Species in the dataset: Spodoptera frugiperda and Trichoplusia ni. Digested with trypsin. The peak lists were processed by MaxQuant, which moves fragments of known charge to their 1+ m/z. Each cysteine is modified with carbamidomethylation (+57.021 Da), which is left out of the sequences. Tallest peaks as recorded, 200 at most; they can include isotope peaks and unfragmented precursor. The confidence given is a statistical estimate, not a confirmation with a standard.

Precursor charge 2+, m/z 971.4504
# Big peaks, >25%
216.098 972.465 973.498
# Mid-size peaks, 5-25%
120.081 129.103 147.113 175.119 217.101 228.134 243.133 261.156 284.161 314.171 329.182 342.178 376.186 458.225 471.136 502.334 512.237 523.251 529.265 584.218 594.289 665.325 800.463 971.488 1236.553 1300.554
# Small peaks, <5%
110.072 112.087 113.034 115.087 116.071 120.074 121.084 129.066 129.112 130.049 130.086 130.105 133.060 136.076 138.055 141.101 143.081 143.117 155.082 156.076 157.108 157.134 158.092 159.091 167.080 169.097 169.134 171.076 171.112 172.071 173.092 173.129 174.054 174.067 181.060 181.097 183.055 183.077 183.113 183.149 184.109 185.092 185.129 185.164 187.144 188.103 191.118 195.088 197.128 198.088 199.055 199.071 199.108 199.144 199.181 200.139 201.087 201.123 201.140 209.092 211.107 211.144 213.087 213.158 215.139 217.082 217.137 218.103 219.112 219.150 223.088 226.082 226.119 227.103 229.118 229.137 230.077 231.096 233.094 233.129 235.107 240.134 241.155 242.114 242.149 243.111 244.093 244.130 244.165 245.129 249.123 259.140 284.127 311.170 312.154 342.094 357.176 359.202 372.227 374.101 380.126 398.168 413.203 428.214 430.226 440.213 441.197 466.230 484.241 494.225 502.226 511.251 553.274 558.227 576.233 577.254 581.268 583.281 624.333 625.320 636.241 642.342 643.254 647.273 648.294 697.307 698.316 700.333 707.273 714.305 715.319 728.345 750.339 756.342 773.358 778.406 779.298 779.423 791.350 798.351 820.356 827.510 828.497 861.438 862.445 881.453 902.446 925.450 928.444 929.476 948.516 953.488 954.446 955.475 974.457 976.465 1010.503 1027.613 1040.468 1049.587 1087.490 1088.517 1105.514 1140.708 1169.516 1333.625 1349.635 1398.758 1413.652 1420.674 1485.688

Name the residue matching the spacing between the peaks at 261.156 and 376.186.
The gap is 115.030, which matches aspartate (D), residue mass 115.027.

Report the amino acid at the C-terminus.
Lysine, K.

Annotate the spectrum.
120.081 Imm-F; 121.084 Imm-F iso1; 129.103 y1-H2O; 130.086 y1-NH3; 147.113 y1; 188.103 a2; 198.088 b2-H2O; 199.071 b2-NH3; 216.098 b2; 217.101 b2 iso1; 218.103 b2 iso2; 244.130 y2-NH3; 261.156 y2; 311.170 b3-H2O; 312.154 b3-NH3; 314.171 internal LEA; 329.182 b3; 357.176 internal NLE; 376.186 y3; 428.214 internal NLEA; 430.226 a4; 440.213 b4-H2O; 441.197 b4-NH3; 458.225 b4; 511.251 b5-H2O; 512.237 b5-NH3; 523.251 y4; 529.265 b5; 594.289 y5; 624.333 b6-H2O; 625.320 b6-NH3; 642.342 b6; 648.294 y6-NH3; 665.325 y6; 698.316 y12-H2O++; 778.406 y7; 798.351 y14-H2O++; 925.450 y8; 1040.468 y9; 1105.514 y10-CH4SO; 1169.516 y10; 1236.553 y11-CH4SO; 1300.554 y11; 1349.635 y12-CH4SO; 1420.674 y13-CH4SO

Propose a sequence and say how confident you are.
{"TNLEAIMEDM[Oxidation]LAAFDNK": 0.98}

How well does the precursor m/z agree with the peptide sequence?
From the calculated m/z, 971.4503, an error of +0.1 ppm follows.

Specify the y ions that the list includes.
y1, y2, y3, y4, y5, y6, y7, y8, y9, y10 and y11.

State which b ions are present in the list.
b2, b3, b4, b5 and b6.